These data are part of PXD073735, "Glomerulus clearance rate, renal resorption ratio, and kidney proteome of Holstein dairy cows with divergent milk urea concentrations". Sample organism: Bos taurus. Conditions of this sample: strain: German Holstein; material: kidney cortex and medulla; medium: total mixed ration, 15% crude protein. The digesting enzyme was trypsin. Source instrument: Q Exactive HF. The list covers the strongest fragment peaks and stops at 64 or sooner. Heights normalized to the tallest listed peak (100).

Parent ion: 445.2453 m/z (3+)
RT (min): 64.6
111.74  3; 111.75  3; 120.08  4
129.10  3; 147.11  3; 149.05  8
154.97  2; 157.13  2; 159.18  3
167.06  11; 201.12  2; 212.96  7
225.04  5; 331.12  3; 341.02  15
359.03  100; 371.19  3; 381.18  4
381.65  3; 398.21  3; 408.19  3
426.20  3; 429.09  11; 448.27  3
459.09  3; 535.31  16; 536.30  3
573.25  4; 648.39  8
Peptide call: ENSIEILSSTIK, 0.99
Modified residues: none
Bonds covered: 6 of 11
Protein: CXXC motif containing zinc binding protein (CZIB, Q32P66)
Position in protein: 73-84
Order not fixed by the main ion series: E1-S3, I4-E5, S9-I11
Marked peaks: 129.10: y1-H2O, 147.11: y1, 331.12: b3, 426.20: b4-H2O, 448.27: y4, 535.31: y5, 573.25: b5, 648.39: y6